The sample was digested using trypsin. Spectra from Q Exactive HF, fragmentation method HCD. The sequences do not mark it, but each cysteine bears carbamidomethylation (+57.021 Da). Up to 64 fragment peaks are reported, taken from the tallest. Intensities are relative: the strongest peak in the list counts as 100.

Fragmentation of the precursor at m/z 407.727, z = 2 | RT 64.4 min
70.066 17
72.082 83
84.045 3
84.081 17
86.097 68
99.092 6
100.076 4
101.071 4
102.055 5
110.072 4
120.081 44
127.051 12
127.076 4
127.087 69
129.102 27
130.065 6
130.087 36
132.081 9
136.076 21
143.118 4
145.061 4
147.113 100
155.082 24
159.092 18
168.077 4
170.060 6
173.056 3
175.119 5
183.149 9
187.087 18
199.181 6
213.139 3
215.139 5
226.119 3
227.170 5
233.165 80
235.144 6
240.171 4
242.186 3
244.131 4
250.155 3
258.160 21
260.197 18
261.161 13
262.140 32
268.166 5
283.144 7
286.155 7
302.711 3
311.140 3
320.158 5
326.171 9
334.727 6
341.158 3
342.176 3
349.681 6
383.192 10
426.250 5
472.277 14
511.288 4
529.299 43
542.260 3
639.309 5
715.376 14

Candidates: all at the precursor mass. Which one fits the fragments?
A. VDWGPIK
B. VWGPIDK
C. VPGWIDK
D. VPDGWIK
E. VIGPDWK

Option B.

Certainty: 99%
Fragment matches: 70.066 = immonium P, 72.082 = immonium V, 84.081 = immonium K-17, 86.097 = immonium L/I, 127.087 = int. GP-28, 129.102 = y1-18, 130.087 = y1-17, 147.113 = y1, 155.082 = int. GP, 159.092 = immonium W, 244.131 = y2-18, 258.160 = a2, 262.140 = y2, 268.166 = int. GPI, 286.155 = b2, 326.171 = int. PID, 341.158 = int. WGP, 349.681 = y6-17^2, 383.192 = int. GPID, 472.277 = y4, 511.288 = y5-18, 529.299 = y5, 715.376 = y6